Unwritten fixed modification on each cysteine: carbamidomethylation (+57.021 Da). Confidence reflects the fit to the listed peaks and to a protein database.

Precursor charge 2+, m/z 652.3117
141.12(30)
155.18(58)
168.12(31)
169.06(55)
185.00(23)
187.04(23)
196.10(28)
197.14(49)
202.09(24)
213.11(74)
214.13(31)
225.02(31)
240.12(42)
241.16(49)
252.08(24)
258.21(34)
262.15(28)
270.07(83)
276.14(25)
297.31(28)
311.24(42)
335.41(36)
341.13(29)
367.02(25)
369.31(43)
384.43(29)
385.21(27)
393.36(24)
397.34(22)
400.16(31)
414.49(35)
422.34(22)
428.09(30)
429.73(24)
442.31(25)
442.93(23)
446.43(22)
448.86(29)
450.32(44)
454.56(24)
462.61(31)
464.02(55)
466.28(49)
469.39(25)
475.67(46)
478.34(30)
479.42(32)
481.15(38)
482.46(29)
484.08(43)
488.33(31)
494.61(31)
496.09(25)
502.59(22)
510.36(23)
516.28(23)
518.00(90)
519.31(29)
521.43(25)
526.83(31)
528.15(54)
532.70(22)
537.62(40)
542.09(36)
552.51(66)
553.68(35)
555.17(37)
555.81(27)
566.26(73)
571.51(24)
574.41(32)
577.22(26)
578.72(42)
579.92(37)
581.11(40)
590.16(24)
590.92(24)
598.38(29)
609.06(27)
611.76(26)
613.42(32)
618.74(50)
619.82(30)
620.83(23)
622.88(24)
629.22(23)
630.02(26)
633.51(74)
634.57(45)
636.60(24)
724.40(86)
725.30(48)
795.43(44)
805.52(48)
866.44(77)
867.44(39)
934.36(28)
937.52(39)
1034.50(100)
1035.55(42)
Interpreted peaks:
- 276.14: y2 +Q(deam)K
- 724.40: y6
- 795.43: y7 +A
- 866.44: y8 +A
- 937.52: y9 +A
- 469.39: y9++
- 1034.50: y10 +P
- 518.00: y10++
- 155.18: b2 +GP
- 270.07: b3 +D
- 252.08: b3-H2O
- 725.30: y6 isotope
- 867.44: y8 isotope
- 1035.55: y10 isotope
Proposed sequence: GPDPAAAPYSTQ(deam)K [secure]
Mods: deamidation on Q12 | Molecular formula: C57H86N14O21 | Theoretical neutral mass: 1302.6092 Da | Precursor mass error: -0.3 ppm | Source protein: Protein ITPRID2 (ITPRID2, P28290) | Taxon: Homo sapiens | Measured neutral mass: 1302.609 Da | Order taken from the database: G1-P2, P8-T11, Q12-K13

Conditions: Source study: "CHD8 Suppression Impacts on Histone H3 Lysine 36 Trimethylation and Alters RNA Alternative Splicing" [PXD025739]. Origin (species): Homo sapiens. Recorded for this sample: strain: iPSC-derived neural progenitor line GM8330-8; material: nuclear fraction; treatment: CHD8 immunoprecipitation (antibody NB100-60418, C-terminal); extract: co-immunoprecipitate, in-gel trypsin digest. Protein cleavage by trypsin. Recorded with HCD fragmentation (instrument: Orbitrap Fusion). Fragments were measured at unit resolution, so match them within 0.5 m/z.